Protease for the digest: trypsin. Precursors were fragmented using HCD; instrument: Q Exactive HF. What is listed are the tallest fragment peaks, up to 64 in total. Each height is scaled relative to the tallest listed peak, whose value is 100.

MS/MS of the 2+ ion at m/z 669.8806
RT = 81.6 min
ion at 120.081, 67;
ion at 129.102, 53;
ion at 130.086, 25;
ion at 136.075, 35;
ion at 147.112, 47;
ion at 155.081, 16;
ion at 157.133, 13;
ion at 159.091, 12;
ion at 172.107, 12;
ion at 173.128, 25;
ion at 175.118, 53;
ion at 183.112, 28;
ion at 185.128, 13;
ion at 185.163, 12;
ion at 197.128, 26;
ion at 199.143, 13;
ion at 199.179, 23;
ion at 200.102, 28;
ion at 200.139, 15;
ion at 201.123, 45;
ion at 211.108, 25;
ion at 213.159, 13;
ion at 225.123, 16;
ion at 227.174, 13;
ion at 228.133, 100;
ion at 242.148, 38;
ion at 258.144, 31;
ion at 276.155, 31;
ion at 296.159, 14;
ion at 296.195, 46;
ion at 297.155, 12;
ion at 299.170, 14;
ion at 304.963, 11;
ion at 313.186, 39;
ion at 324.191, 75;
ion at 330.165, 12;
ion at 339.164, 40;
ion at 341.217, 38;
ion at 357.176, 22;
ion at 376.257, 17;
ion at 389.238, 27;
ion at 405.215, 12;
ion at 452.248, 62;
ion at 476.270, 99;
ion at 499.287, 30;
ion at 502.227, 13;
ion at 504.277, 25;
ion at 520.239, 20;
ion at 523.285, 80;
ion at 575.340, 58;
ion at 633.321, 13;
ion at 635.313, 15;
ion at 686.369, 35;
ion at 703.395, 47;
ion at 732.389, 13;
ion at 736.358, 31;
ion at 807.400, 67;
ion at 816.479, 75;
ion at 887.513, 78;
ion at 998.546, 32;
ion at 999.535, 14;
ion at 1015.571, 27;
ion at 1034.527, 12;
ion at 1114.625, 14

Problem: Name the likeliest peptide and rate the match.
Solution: {"[Gln->pyro-Glu]-QLVQALQVSLEK": "near certain, 99%"}

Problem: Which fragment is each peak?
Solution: VQ internal = 228.133, y4 = 476.270, b5 = 523.285, y8 = 887.513, b3 = 324.191, y7 = 816.479, b4 = 452.248, y5 = 575.340, y1-H2O = 129.102, y1 = 147.112, y6 = 703.395, a3 = 296.195, SL internal = 201.123, QAL internal = 313.186, LVQ internal = 341.217, LQ internal = 242.148, y6-NH3 = 686.369, y9-NH3 = 998.546, y2-H2O = 258.144, y2 = 276.155, y9-H2O++ = 499.287, QA internal = 200.102, SL-H2O internal = 183.112, y9 = 1015.571, y3 = 389.238, a2 = 197.128, SL-CO internal = 173.128, y1-NH3 = 130.086, b2 = 225.123, VQ-CO internal = 200.139, VQA internal = 299.170, AL internal = 185.128, AL-CO internal = 157.133, LV internal = 213.159, QA-CO internal = 172.107, SLE internal = 330.165, LV-CO internal = 185.163
Probable second peptide in the scan: EVQYIVLQNIATMSIER, charge 3, m/z 669.69; its peaks: y1 = 175.118, b3 = 357.176, y4 = 504.277, b4 = 520.239, b5 = 633.321, y5 = 635.313, b6 = 732.389, y6 = 736.358, y7 = 807.400, y9 = 1034.527